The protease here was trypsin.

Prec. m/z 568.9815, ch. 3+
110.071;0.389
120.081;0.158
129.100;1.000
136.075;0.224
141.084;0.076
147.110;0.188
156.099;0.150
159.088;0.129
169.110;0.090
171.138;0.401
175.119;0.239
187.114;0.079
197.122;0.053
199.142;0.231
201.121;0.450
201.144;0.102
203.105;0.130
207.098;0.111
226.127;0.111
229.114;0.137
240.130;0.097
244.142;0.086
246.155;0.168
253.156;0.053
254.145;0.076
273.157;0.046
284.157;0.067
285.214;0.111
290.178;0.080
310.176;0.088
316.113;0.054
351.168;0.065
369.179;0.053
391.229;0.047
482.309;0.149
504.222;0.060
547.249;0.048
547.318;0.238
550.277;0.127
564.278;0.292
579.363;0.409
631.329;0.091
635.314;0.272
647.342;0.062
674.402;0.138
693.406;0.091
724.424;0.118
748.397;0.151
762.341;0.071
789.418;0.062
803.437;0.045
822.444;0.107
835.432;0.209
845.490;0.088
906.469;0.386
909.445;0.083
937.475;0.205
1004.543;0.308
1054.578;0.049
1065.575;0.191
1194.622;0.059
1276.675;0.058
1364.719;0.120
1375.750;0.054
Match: GAVLAVEKDENPPPIR
Assignment confidence: 0.99
Not ruled out: none
Mods: none; Backbone bonds with an ion: 10 of 15; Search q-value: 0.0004; Residues whose order the peaks leave open: G1-L4, P13-I15
Ions assigned:
y5	579.363
y1	175.119
y8	937.475
y9	1065.575
y4	482.309
y12	1364.719
y7	822.444
y6	693.406
y11(2+)	647.342
y10	1194.622
y11-NH3	1276.675
Likely also present: EVASLAPYER/2 at m/z 567.79, with y4 564.278, y5 635.314, y6 748.397, y7 835.432, y8 906.469